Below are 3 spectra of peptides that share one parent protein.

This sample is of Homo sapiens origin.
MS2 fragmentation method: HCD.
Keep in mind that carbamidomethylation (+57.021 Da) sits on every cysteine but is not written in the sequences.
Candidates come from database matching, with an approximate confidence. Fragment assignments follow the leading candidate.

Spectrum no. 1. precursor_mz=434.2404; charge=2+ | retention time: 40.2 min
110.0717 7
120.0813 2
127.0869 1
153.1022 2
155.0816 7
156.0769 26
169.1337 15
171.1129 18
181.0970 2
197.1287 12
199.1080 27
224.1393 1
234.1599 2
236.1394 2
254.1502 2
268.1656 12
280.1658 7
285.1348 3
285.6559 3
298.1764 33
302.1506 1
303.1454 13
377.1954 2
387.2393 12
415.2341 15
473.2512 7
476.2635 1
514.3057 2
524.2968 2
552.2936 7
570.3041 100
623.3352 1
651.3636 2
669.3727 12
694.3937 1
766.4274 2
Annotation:
imm H 110.07
imm F 120.08
int(PG-CO) 127.09
int(PG) 155.08
y1 156.08
int(PV-CO) 169.13
a2 171.11
b2-H2O 181.10
int(PV) 197.13
b2 199.11
int(VPG) 254.15
int(PGL) 268.17
b3-H2O 280.17
y2-H2O 285.13
y5^2 285.66
b3 298.18
y2 303.15
int(PGLF) 415.23
y4 473.25
y5 570.30
y6 669.37
b7-H2O 694.39
y7 766.43
Peptide call: TPVPGLFH (0.99)

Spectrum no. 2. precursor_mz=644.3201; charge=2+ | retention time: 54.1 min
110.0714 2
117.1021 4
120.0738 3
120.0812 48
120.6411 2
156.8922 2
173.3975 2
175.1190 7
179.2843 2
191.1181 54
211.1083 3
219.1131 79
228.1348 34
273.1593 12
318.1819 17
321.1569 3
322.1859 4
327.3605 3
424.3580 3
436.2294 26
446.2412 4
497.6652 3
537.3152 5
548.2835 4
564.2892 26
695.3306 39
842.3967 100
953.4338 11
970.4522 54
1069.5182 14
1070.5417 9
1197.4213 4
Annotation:
imm F 120.08
y1 175.12
a2 191.12
b2 219.11
int(VQ) 228.13
b3 318.18
y2 322.19
y3 436.23
b4 446.24
y4 564.29
y5 695.33
y6 842.40
y7-NH3 953.43
y7 970.45
y8 1069.52
Peptide call: AFVQFMQNFR (0.99)

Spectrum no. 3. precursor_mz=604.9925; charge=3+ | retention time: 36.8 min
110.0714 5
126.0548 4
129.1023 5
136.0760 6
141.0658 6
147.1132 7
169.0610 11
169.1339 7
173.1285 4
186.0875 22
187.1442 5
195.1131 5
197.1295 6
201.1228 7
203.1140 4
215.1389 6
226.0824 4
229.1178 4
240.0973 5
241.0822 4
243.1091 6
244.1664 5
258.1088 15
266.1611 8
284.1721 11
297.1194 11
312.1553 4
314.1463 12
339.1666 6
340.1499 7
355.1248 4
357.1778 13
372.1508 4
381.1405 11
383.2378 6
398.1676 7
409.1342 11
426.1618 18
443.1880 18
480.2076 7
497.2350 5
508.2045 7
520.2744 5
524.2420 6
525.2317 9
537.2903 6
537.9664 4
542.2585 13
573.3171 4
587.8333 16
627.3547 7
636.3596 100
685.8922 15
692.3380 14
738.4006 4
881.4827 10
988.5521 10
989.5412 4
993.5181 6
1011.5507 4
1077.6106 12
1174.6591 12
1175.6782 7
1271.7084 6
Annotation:
imm H 110.07
y1-H2O 129.10
y1 147.11
b2-NH3 169.06
int(VP-CO) 169.13
b2 186.09
int(PP) 195.11
int(VP) 197.13
int(EV-CO) 201.12
int(EV) 229.12
int(QE-H2O) 240.10
int(NQ) 243.11
int(QE) 258.11
y2-H2O 266.16
y2 284.17
b3-NH3 297.12
b3 314.15
int(QEV-H2O) 339.17
int(QEV) 357.18
int(NQE) 372.15
y3 383.24
b4-NH3 426.16
b4 443.19
int(PPPVE) 520.27
b5-H2O 524.24
b5-NH3 525.23
b5 542.26
y10^2 587.83
y11-H2O^2 627.35
y11^2 636.36
y12^2 685.89
y7 881.48
y9 1077.61
y10 1174.66
y11 1271.71
Peptide call: ANQEVPPPVEQQLVHK (0.99)

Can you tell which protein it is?
Chondroitin sulfate N-acetylgalactosaminyltransferase 2 (CSGALNACT2, Q8N6G5).

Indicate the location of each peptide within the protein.
AFVQFMQNFR (284-293), ANQEVPPPVEQQLVHK (406-421), TPVPGLFH (476-483).

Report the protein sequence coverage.
covered=34; length=542 residues; coverage=6%